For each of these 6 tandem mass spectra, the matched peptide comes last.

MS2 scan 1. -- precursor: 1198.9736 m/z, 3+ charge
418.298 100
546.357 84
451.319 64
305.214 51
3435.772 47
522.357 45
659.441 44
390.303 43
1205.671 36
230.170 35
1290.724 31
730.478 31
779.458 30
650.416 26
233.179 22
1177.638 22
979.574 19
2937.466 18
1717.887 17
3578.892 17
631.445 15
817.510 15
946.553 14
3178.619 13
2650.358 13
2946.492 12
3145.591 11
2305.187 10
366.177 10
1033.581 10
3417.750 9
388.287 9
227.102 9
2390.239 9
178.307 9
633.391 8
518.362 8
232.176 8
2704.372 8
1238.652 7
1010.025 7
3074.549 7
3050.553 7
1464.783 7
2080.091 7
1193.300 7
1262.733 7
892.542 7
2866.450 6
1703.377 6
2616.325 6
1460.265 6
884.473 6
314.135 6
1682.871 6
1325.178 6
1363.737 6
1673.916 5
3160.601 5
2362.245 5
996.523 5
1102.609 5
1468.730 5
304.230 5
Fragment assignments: 451.319 is y(1), 522.357 is y(2), 650.416 is y(3), 779.458 is y(4), 892.542 is y(5), 979.574 is y(6), 1205.671 is y(8), 1363.737 is y(10), 1464.783 is y(11), 2305.187 is y(18), 1325.178 is y(22)^2, 1468.730 is y(25)^2, 418.298 is b(1), 546.357 is b(2), 659.441 is b(3), 730.478 is b(4), 817.510 is b(5), 946.553 is b(6), 1033.581 is b(7), 1177.638 is b(9), 1290.724 is b(10), 2390.239 is b(20), 2616.325 is b(22), 633.391 is y(3)-NH3, 3160.601 is y(27)-NH3, 1102.609 is b(8)-H2O, 390.303 is a(1), 518.362 is a(2), 631.445 is a(3), 1262.733 is a(10), 2362.245 is a(20), 1193.300 is prec-NH3^3, 227.102 is internal PE, 314.135 is internal PES, 305.214 is cleaved tag
Match: [+304.2071]-IQIASESSGIPERPC[+45.9877]VLTGTPESIEQAK[+304.2071]
Reliability: very likely

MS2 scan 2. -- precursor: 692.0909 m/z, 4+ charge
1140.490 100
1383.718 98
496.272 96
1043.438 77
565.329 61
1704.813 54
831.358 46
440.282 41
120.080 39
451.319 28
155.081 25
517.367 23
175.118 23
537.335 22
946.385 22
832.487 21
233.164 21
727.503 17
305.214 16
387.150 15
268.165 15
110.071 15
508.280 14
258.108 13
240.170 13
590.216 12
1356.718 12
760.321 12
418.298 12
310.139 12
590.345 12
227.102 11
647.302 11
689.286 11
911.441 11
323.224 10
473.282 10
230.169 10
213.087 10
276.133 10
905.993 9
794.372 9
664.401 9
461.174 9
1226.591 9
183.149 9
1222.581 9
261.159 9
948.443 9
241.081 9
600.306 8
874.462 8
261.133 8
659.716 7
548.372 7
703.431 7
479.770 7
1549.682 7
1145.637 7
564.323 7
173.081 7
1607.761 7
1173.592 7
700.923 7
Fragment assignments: 175.118 is y(1), 461.174 is y(3), 590.216 is y(4), 689.286 is y(5), 760.321 is y(6), 831.358 is y(7), 946.385 is y(8), 1043.438 is y(9), 1140.490 is y(10), 418.298 is b(1), 258.108 is internal DAA, 268.165 is internal PGI, 310.139 is internal PPD, 387.150 is internal QEE, 110.071 is imm H, 120.080 is imm F, 305.214 is cleaved tag
Match: [+304.2071]-LFQEEFPGIPYPPDAAVEC[+45.9877]HR
Reliability: very likely

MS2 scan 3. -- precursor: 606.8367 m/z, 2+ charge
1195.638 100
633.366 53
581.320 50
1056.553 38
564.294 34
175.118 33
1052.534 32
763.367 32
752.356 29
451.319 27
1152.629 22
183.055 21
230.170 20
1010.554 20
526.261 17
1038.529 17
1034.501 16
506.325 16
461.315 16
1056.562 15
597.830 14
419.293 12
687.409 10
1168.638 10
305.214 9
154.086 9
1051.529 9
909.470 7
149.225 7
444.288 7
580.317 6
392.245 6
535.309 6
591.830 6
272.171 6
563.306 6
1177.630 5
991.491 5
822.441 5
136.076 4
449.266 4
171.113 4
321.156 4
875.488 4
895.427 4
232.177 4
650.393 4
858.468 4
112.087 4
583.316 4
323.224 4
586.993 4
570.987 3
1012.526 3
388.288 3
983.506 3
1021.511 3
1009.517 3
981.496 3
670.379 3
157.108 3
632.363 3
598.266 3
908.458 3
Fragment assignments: 175.118 is y(1), 526.261 is y(4), 752.356 is y(6), 461.315 is b(1), 687.409 is b(3), 875.488 is b(5), 157.108 is y(1)-H2O, 321.156 is y(2)-NH3, 670.379 is b(3)-NH3, 858.468 is b(5)-NH3, 597.830 is prec-H2O^2, 112.087 is imm R-NH3, 136.076 is imm Y, 305.214 is cleaved tag
Match: [TMTpro]-RPETSYR
Reliability: very likely

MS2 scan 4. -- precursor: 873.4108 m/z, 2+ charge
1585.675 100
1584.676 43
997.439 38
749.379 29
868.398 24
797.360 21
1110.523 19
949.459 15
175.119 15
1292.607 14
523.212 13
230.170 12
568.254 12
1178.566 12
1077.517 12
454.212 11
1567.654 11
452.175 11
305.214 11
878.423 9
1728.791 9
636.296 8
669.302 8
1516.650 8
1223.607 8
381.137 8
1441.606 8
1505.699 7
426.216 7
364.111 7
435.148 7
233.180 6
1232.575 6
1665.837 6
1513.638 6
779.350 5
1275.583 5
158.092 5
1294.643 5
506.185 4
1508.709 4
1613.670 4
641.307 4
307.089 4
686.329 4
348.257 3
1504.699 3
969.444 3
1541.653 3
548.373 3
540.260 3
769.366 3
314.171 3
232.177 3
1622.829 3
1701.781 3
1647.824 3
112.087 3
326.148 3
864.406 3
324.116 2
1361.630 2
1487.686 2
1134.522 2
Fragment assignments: 175.119 is y(1), 324.116 is y(2), 381.137 is y(3), 452.175 is y(4), 523.212 is y(5), 636.296 is y(6), 749.379 is y(7), 878.423 is y(8), 949.459 is y(9), 1077.517 is y(10), 1178.566 is y(11), 1292.607 is y(12), 454.212 is b(1), 568.254 is b(2), 669.302 is b(3), 797.360 is b(4), 868.398 is b(5), 997.439 is b(6), 1110.523 is b(7), 1223.607 is b(8), 1294.643 is b(9), 158.092 is y(1)-NH3, 307.089 is y(2)-NH3, 364.111 is y(3)-NH3, 435.148 is y(4)-NH3, 506.185 is y(5)-NH3, 1275.583 is y(12)-NH3, 779.350 is b(4)-H2O, 426.216 is a(1), 540.260 is a(2), 641.307 is a(3), 769.366 is a(4), 969.444 is a(6), 864.406 is prec-H2O^2, 314.171 is internal AEL, 112.087 is imm R-NH3, 305.214 is cleaved tag
Match: [+304.2071]-C[+45.9877]NTQAELLAAGC[+45.9877]R
Reliability: very likely

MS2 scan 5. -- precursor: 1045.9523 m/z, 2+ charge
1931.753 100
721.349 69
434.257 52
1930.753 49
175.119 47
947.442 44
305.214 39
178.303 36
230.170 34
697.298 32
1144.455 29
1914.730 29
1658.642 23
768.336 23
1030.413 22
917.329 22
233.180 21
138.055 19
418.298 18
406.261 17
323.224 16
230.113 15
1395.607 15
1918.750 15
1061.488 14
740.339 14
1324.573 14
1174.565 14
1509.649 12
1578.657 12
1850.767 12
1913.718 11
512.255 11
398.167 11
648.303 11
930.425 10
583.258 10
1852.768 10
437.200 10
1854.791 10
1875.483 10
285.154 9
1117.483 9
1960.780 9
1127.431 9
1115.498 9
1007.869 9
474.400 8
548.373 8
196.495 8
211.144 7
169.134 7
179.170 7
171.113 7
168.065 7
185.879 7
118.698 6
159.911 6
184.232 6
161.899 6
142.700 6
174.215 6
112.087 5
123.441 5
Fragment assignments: 175.119 is y(1), 437.200 is y(3), 721.349 is y(6), 947.442 is y(8), 1061.488 is y(9), 1174.565 is y(10), 434.257 is b(1), 583.258 is b(2), 697.298 is b(3), 768.336 is b(4), 917.329 is b(5), 1030.413 is b(6), 1144.455 is b(7), 930.425 is y(8)-NH3, 1127.431 is b(7)-NH3, 406.261 is a(1), 740.339 is a(4), 285.154 is internal GNL, 398.167 is internal NPEG, 112.087 is imm R-NH3, 305.214 is cleaved tag
Match: [+304.2071]-EC[+45.9877]NAC[+45.9877]LNPEGNLC[+45.9877]IR
Reliability: very likely

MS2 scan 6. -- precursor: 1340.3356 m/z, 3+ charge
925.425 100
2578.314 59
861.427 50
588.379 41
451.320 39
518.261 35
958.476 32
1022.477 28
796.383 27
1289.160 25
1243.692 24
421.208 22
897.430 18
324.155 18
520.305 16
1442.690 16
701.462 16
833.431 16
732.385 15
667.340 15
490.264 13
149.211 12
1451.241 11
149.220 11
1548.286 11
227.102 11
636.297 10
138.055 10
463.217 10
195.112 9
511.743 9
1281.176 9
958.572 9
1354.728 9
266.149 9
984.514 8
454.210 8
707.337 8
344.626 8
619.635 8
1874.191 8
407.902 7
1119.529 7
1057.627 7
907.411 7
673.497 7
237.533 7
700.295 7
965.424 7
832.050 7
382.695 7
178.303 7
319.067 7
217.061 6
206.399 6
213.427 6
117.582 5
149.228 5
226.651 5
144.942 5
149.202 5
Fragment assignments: 451.320 is y(1), 588.379 is y(2), 701.462 is y(3), 958.572 is y(5), 1057.627 is y(6), 1243.692 is y(8), 1289.160 is y(21)^2, 520.305 is b(2), 667.340 is b(3), 796.383 is b(4), 925.425 is b(5), 1022.477 is b(6), 1119.529 is b(7), 1442.690 is b(10), 1354.728 is y(9)-NH3, 732.385 is b(4)-CH4SO, 861.427 is b(5)-CH4SO, 907.411 is b(5)-H2O, 958.476 is b(6)-CH4SO, 897.430 is a(5), 195.112 is internal PP, 227.102 is internal EP, 266.149 is internal PPA, 324.155 is internal EPP, 421.208 is internal EPPP, 518.261 is internal PPPPE
Match: [TMTpro]-SQM[Oxidation]EEPPPPEPPAGPSEAEEQLQGEVEQLHK[TMTpro]
Reliability: very likely

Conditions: Origin (species): Mus musculus. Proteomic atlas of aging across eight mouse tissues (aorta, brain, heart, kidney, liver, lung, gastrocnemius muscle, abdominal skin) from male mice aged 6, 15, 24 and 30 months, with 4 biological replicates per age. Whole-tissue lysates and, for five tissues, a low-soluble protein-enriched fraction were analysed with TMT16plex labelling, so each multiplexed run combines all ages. Digestion enzyme: trypsin. The experiment used Orbitrap Fusion Lumos as its mass spectrometer.